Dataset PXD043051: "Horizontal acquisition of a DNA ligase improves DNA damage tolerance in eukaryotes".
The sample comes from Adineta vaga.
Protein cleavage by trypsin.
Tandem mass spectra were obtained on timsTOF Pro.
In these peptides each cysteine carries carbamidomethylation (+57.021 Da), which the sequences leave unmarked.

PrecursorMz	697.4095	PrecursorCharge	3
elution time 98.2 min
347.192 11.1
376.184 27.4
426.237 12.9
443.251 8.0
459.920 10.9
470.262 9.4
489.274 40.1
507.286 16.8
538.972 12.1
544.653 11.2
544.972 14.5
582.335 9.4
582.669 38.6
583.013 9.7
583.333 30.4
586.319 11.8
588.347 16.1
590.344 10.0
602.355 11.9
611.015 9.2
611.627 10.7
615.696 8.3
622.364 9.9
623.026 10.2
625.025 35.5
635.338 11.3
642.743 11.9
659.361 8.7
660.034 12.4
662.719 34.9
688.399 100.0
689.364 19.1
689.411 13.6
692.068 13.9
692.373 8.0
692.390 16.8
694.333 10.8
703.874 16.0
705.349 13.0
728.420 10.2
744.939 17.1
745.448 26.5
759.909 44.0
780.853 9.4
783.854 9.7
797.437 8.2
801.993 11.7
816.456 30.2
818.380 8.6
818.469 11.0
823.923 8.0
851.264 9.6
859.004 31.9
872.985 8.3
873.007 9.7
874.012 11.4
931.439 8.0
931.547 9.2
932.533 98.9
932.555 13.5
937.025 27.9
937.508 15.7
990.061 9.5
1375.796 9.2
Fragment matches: y12++ = 688.40, y16++ = 932.53, b4 = 489.27, y15++ = 859.00, y10++ = 583.33, internal-LFD = 376.18, y13++ = 744.94, b5 = 602.36, y7 = 818.47, y5 = 590.34, internal-LVEQ = 470.26, y8 = 931.55, y12 = 1375.80
What it could be:
  ILFDLLPLPHLVEQLTTK [98%]
Modifications: none
Explained intensity: 36%
Bond coverage: 9 of 17
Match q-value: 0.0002
Observed mass: 2089.207 Da